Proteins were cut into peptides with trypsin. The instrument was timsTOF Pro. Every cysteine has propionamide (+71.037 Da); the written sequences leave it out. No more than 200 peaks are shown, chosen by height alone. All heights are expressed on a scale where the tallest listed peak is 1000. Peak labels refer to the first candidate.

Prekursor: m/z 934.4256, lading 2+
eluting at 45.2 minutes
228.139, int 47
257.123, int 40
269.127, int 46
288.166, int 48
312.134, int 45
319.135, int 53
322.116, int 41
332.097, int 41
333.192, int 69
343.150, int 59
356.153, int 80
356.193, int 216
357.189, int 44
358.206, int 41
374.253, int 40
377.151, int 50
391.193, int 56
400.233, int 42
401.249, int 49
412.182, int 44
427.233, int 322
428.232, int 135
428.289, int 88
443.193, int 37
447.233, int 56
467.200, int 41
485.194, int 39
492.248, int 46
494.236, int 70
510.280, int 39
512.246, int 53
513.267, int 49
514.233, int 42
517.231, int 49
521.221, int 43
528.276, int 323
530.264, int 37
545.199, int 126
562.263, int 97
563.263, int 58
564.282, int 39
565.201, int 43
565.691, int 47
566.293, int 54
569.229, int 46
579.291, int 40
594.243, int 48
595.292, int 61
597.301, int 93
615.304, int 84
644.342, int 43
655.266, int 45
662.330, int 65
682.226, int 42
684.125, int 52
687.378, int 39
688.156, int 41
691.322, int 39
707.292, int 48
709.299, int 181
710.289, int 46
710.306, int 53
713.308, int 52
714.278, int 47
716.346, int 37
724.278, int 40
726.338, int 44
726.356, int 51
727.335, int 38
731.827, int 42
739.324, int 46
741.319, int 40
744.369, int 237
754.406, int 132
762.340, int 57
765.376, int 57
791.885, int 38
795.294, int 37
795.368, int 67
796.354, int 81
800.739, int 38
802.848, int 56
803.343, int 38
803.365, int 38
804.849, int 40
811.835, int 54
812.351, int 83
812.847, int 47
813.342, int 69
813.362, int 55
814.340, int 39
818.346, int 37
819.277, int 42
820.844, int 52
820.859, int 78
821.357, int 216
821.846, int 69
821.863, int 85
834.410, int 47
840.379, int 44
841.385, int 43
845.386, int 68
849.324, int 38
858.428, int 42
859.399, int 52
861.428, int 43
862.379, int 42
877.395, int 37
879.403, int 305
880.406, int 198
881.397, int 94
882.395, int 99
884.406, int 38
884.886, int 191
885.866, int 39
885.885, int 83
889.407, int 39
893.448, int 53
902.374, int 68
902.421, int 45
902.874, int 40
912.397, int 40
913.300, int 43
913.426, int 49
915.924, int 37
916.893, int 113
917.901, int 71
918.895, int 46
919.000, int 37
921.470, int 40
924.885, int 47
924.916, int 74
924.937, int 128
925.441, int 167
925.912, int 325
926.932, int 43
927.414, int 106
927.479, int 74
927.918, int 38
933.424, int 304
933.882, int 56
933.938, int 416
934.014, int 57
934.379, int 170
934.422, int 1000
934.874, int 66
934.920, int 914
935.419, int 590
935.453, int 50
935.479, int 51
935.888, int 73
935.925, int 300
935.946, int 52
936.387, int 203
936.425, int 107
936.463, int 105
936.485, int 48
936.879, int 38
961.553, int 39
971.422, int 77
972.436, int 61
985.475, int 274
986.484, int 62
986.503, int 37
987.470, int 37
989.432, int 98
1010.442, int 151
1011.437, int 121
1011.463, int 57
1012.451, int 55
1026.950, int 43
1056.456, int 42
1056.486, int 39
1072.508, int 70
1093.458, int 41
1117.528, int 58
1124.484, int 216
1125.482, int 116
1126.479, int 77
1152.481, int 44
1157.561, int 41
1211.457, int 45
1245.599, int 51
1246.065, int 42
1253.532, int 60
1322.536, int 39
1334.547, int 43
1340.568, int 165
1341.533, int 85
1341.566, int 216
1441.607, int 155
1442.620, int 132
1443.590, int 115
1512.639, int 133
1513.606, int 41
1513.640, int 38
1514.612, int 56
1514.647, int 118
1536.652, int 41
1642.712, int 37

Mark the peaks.
333.19 -> y2 +WK | 447.23 -> y3 +N | 562.26 -> y4 +D | 709.30 -> y5 +M[Oxidation] | 879.40 -> y7 +GL | 1010.44 -> y8 +M | 1124.48 -> y9 +N | 1253.53 -> y10 +E | 1340.57 -> y11 +S | 1441.61 -> y12 +T | 1512.64 -> y13 +A | 820.86 -> y14 2+ +Q | 884.89 -> y15 2+ +Q | 228.14 -> b2 +VQ | 356.19 -> b3 +Q | 427.23 -> b4 +A | 528.28 -> b5 +T | 615.30 -> b6 +S | 989.43 -> b9 +ENM | 862.38 -> y7-NH3 | 1322.54 -> y11-H2O | 812.35 -> y14-NH3 2+ | 597.30 -> b6-H2O | 726.34 -> b7-H2O | 840.38 -> b8-H2O | 971.42 -> b9-H2O | 902.42 -> precursor-CH4SO 2+ | 925.91 -> precursor-NH3 2+ | 934.42 -> precursor 2+ | 563.26 -> y4 13C | 710.31 -> y5 13C | 727.34 -> b7-H2O 13C | 812.85 -> y14-NH3 2+ 13C | 813.34 -> y14-NH3 2+ 13C2 | 841.39 -> b8-H2O 13C | 880.41 -> y7 13C | 934.92 -> precursor 2+ 13C | 935.42 -> precursor 2+ 13C2 | 1011.44 -> y8 13C | 1125.48 -> y9 13C | 1126.48 -> y9 13C2 | 1341.57 -> y11 13C | 1442.62 -> y12 13C | 1513.64 -> y13 13C

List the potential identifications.
VQQATSENMGLM[Oxidation]DNWK
Conf.: 99%

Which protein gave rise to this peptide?
CAP-Gly domain-containing linker protein 2 (CLIP2, Q9UDT6), residues 599 to 614.

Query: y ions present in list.
y2, y3, y4, y5, y7, y8, y9, y10, y11, y12, y13, y14 and y15.